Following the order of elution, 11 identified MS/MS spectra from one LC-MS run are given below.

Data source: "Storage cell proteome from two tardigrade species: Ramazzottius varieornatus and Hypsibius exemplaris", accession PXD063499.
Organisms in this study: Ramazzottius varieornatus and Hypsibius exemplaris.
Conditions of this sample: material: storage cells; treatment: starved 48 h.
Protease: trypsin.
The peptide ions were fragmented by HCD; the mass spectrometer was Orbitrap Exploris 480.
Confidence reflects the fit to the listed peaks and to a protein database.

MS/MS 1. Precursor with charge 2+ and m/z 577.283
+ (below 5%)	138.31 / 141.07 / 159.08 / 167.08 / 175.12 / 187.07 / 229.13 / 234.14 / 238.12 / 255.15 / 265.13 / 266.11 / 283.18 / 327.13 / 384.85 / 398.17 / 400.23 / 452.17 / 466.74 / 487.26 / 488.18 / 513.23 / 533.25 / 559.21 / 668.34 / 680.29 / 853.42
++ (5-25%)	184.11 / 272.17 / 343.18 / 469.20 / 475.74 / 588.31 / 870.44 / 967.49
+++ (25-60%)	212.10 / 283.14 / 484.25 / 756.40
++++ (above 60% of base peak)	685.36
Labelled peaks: y1 +R = 175.12 | y2 +P = 272.17 | y4 +GA = 400.23 | y5 +S = 487.26 | y6 +T = 588.31 | y7 +P = 685.36 | y7(2+) = 343.18 | y8 +A = 756.40 | y9 +N = 870.44 | y10 +P = 967.49 | y10(2+) = 484.25 | b2 +AD = 187.07 | b4 +PN = 398.17 | b5 +A = 469.20 | y2-NH3 = 255.15 | y7-NH3 = 668.34 | y9-NH3 = 853.42 | y10-NH3(2+) = 475.74 | y11-NH3(2+) = 533.25 | b3-H2O = 266.11 | b5-NH3 = 452.17 | a2 = 159.08 | internal PN-CO = 184.11 | internal PN = 212.10 | internal PNA = 283.14 | internal DPN = 327.13
Putative IDs:
* ADPNAPTSGAPR [high, 99%]
Modifications: none; Share of listed intensity explained: 92%; Backbone bonds with an ion: 9 of 11

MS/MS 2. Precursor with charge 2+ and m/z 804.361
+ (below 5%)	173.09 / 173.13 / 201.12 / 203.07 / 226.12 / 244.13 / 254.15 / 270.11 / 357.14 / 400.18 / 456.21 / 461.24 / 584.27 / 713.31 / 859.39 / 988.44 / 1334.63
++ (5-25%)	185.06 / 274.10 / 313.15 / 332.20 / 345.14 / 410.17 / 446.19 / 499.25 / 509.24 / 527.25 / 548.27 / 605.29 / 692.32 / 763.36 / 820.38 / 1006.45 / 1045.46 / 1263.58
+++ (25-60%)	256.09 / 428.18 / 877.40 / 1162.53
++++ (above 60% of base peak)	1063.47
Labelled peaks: y4 = 332.20 | y5 +E = 461.24 | y6 +S = 548.27 | y7 +G = 605.29 | y8 +S = 692.32 | y9 +A = 763.36 | y10 +G = 820.38 | y11 +G = 877.40 | y12 +E = 1006.45 | y13 +G = 1063.47 | y14 +V = 1162.53 | y15 +T = 1263.58 | y16 +A = 1334.63 | b2 +DS = 203.07 | b3 +A = 274.10 | b4 +A = 345.14 | b5 +T = 446.19 | y2-NH3 = 201.12 | y11-H2O = 859.39 | y12-H2O = 988.44 | y13-H2O = 1045.46 | b2-H2O = 185.06 | b3-H2O = 256.09 | b5-H2O = 428.18 | b6-H2O = 527.25 | b7-H2O = 584.27 | b8-H2O = 713.31 | internal AT = 173.09 | internal AAT-H2O = 226.12 | internal AAT = 244.13
Putative IDs:
* DSAATVGEGGASGSEGGAK [high, 99%]
Modifications: none; Share of listed intensity explained: 90%; Backbone bonds with an ion: 14 of 18

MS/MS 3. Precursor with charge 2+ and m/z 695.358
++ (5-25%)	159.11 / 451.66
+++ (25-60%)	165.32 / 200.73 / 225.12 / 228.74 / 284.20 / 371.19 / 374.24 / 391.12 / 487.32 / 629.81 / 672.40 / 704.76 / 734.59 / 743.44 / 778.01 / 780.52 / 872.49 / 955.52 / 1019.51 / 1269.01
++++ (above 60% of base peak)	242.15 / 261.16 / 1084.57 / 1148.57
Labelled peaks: y3 +GGK = 261.16 | y4 +I = 374.24 | y5 +L = 487.32 | y7 +NA = 672.40 | y8 +A = 743.44 | y9 +E = 872.49 | y10 +M(ox) = 1019.51 | y11 +E = 1148.57 | b2 +LQ = 242.15 | b3 +E = 371.19 | y10-CH4SO = 955.52 | y12-H2O(2+) = 629.81 | b2-NH3 = 225.12 | internal LIG = 284.20
Putative IDs:
* LQEM(ox)EANALIGGK [high, 99%]
Modifications: oxidation on M4; Share of listed intensity explained: 63%; Backbone bonds with an ion: 8 of 12

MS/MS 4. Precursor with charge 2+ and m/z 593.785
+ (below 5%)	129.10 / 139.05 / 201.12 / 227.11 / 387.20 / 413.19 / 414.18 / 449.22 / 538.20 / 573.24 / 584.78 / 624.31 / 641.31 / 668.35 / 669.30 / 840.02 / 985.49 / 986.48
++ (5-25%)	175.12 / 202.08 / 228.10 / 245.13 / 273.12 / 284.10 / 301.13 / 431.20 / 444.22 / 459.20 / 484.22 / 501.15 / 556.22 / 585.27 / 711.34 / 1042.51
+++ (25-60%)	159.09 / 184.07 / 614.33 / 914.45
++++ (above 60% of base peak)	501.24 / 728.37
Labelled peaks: y1 +R = 175.12 | y3 +PD = 387.20 | y4 +G = 444.22 | y5 +G = 501.24 | y6 +I = 614.33 | y7 +N = 728.37 | y8 +W = 914.45 | y9 +A = 985.49 | y10 +G = 1042.51 | b3 +GSG = 202.08 | b4 +A = 273.12 | b5 +W = 459.20 | b6 +N = 573.24 | y5-NH3 = 484.22 | y7-NH3 = 711.34 | y8-NH3(2+) = 449.22 | b3-H2O = 184.07 | b6-NH3 = 556.22 | b7-NH3 = 669.30 | a4 = 245.13 | a5 = 431.20 | precursor-H2O(2+) = 584.78 | precursor-NH3(2+) = 585.27 | internal WN = 301.13 | imm W = 159.09
Putative IDs:
* GSGAWNIGGPDR [high, 99%]
Modifications: none; Share of listed intensity explained: 88%; Backbone bonds with an ion: 9 of 11

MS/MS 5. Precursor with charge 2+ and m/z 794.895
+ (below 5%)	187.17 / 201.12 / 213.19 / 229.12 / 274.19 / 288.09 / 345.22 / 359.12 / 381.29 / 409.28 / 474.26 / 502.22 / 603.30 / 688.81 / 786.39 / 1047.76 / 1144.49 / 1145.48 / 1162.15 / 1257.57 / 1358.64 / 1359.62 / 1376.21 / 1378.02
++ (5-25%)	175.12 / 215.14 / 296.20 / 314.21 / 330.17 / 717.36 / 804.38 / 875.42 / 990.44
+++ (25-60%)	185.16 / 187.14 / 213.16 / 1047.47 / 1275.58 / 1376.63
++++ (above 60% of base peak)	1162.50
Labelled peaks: y1 +R = 175.12 | y2 +V = 274.19 | y3 +A = 345.22 | y4 +E = 474.26 | y5 +E = 603.30 | y6 +N = 717.36 | y7 +S = 804.38 | y8 +A = 875.42 | y9 +D = 990.44 | y10 +G = 1047.47 | y11 +D = 1162.50 | y12 +I = 1275.58 | y13 +T = 1376.63 | y13(2+) = 688.81 | b2 +LV = 213.16 | b3 +T = 314.21 | y11-H2O = 1144.49 | y11-NH3 = 1145.48 | y12-H2O = 1257.57 | y13-NH3 = 1359.62 | b3-H2O = 296.20 | b4-H2O = 409.28 | a2 = 185.16 | precursor-NH3(2+) = 786.39 | internal TI-CO = 187.14 | internal VT = 201.12 | internal TI = 215.14 | internal ID = 229.12 | internal DGD = 288.09 | internal TID = 330.17 | internal DGDA = 359.12
Putative IDs:
* LVTIDGDASNEEAVR [high, 99%]
Modifications: none; Share of listed intensity explained: 96%; Backbone bonds with an ion: 13 of 14

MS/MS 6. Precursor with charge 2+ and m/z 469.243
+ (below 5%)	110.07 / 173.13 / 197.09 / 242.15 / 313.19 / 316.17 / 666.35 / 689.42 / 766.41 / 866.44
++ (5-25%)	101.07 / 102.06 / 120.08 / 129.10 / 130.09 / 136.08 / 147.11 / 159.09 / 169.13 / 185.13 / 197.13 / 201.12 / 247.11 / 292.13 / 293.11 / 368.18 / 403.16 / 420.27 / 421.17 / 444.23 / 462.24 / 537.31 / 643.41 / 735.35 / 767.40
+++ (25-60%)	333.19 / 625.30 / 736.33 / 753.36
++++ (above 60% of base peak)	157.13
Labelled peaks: y1 +K = 147.11 | y2 +W = 333.19 | y3 +E = 462.24 | y4 +Y = 625.30 | y5 +Q = 753.36 | y6 +L = 866.44 | b2 +AL = 185.13 | b3 +Q = 313.19 | y1-H2O = 129.10 | y1-NH3 = 130.09 | y2-NH3 = 316.17 | y3-H2O = 444.23 | y5-H2O = 735.35 | y5-NH3 = 736.33 | y5-H2O(2+) = 368.18 | a2 = 157.13 | internal LQ = 242.15 | internal QY = 292.13 | internal YE = 293.11 | internal QYE-H2O = 403.16 | internal QYE = 421.17 | imm Q = 101.07 | imm E = 102.06 | imm Y = 136.08 | imm W = 159.09
Putative IDs:
* ALQYEWK [high, 99%]
Modifications: none; Share of listed intensity explained: 81%; Backbone bonds with an ion: 6 of 6

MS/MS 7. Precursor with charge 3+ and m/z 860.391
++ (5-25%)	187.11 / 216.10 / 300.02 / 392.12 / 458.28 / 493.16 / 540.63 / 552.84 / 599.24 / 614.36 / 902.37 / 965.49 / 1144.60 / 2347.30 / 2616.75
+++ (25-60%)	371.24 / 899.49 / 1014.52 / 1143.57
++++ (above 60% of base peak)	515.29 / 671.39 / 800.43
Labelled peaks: y3 +PVR = 371.24 | y4 +S = 458.28 | y5 +G = 515.29 | y6 +V = 614.36 | y7 +G = 671.39 | y8 +E = 800.43 | y9 +V = 899.49 | y10 +D = 1014.52 | y11 +E = 1143.57 | b2 +TN = 216.10 | b10 = 902.37 | b7-H2O = 599.24 | internal TM(ox)ED = 493.16
Putative IDs:
* TNGTGDAGLDGQTTM(ox)EDVEGVGSPVR [fairly high, 90%]
Modifications: oxidation on M15; Share of listed intensity explained: 80%; Backbone bonds with an ion: 11 of 25

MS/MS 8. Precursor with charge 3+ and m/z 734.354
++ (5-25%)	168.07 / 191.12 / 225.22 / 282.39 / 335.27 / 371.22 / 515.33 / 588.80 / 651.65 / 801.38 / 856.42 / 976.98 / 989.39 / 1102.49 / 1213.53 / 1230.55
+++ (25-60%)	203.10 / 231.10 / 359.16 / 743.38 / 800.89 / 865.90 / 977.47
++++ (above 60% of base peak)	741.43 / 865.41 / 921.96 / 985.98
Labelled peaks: y4 = 515.33 | y6 +PE = 741.43 | y6(2+) = 371.22 | y12(2+) = 743.38 | y13(2+) +D = 800.89 | y14(2+) +E = 865.41 | y15(2+) +L = 921.96 | y16(2+) +Q = 985.98 | b2 +TE = 231.10 | b3 +Q = 359.16 | y16-H2O(2+) = 976.98 | y16-NH3(2+) = 977.47 | a2 = 203.10
Putative IDs:
* TEQLEDGRWTEDPEQLVR [fairly high, 90%]
Modifications: none; Share of listed intensity explained: 70%; Backbone bonds with an ion: 7 of 17

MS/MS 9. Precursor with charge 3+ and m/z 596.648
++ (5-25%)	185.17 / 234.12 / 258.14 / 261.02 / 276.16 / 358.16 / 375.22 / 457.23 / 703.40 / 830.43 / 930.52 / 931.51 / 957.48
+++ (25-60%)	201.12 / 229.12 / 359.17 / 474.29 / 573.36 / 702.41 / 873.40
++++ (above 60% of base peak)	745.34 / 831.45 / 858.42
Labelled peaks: y2 +EK = 276.16 | y3 +V = 375.22 | y4 +V = 474.29 | y5 +V = 573.36 | y6 +E = 702.41 | y7 +E = 831.45 | y8 +V = 930.52 | b7 = 745.34 | b8 +L = 858.42 | y2-H2O = 258.14 | internal DL-CO = 201.12 | internal DL = 229.12 | internal VEE = 358.16 | internal VEEV = 457.23 | y8 iso1 = 931.51
Putative IDs:
* TDDKGDLLVEEVVVEK [high, 99%]
Modifications: none; Share of listed intensity explained: 75%; Backbone bonds with an ion: 8 of 15

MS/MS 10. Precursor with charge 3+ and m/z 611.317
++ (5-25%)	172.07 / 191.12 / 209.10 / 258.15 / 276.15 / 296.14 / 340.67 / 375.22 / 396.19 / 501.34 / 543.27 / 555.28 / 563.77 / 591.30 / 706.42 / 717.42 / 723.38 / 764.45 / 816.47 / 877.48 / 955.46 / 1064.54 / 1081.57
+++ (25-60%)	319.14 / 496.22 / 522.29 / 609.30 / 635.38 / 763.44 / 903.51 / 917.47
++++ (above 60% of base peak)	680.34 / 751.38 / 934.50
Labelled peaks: y2 +EK = 276.15 | y3 +V = 375.22 | y4 +F = 522.29 | y5 +L = 635.38 | y6 +A = 706.42 | y7 +G = 763.44 | y8 +N = 877.48 | y9 +G = 934.50 | y10 +F = 1081.57 | b2 +AH = 209.10 | b3 +S = 296.14 | b5 +EA = 496.22 | b6 +L = 609.30 | b7 +A = 680.34 | b7(2+) = 340.67 | b8 +A = 751.38 | b10 +FG = 955.46 | b12(2+) +NG = 563.77 | y2-H2O = 258.15 | y9-NH3 = 917.47 | y10-NH3 = 1064.54 | b6-H2O = 591.30 | a8 = 723.38 | internal GN = 172.07 | internal FGN = 319.14
Putative IDs:
* AHSEALAAFGNGALFVEK [high, 99%]
Modifications: none; Share of listed intensity explained: 85%; Backbone bonds with an ion: 14 of 17

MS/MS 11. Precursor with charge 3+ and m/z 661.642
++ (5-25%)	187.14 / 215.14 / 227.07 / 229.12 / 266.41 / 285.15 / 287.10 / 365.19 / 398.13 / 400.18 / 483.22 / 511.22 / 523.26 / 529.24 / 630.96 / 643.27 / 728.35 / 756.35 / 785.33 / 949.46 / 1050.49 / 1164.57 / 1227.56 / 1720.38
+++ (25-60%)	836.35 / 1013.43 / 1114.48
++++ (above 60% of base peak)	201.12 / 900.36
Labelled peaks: y4 = 523.26 | y6 +DM(ox) = 785.33 | y7 +D = 900.36 | y8 +L = 1013.43 | y9 +T = 1114.48 | y10 +I = 1227.56 | b2 +DI = 229.12 | b7 = 643.27 | b8 +I = 756.35 | y7-CH4SO = 836.35 | y9-CH4SO = 1050.49 | b5-H2O = 511.22 | a2 = 201.12 | internal IT-CO = 187.14 | internal IT = 215.14 | internal DGGG = 287.10
Putative IDs:
* DIQDGGGIITLDDM(ox)ANYR [fairly high, 90%]
Modifications: oxidation on M14; Share of listed intensity explained: 75%; Backbone bonds with an ion: 8 of 17